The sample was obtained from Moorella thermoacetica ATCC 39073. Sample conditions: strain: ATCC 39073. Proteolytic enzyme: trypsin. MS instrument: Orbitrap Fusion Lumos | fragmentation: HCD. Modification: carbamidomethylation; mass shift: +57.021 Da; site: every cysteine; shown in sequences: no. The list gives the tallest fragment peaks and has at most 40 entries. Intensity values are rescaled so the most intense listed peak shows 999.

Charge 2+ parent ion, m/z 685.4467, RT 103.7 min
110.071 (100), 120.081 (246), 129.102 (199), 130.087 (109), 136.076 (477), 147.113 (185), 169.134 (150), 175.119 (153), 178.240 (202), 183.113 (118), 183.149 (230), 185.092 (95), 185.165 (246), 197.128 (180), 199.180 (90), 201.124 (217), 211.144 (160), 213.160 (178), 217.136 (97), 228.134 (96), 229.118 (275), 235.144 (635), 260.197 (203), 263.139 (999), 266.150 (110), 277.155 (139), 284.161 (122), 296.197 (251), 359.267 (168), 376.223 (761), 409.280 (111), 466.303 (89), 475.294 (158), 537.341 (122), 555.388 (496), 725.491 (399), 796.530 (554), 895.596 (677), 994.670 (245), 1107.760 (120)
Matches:
1. VYLVVAGLPVVLK (very high, 99%)
Mods: none
Formula: C68H116N14O15
Calculated mass: 1368.8745 Da
Precursor mass error: +3.2 ppm
Backbone bonds with an ion: 9 of 12
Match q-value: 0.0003
Observed mass: 1368.879 Da
Order not fixed by the main ion series: V1-Y2, G7-L8, P9-V10
Marked peaks: 129.10 [y1-H2O], 130.09 [y1-NH3], 136.08 [imm(Y)], 147.11 [y1], 169.13 [int PV-CO], 183.15 [int LP-CO], 185.17 [int LV-CO], 197.13 [int PV], 211.14 [int LP], 213.16 [int LV], 228.13 [int VAG], 235.14 [a2], 260.20 [y2], 263.14 [b2], 277.16 [int YL], 296.20 [int PVV], 359.27 [y3], 376.22 [b3], 409.28 [int LPVV], 475.29 [b4], 555.39 [y5], 725.49 [y7], 796.53 [y8], 895.60 [y9], 994.67 [y10], 1107.76 [y11]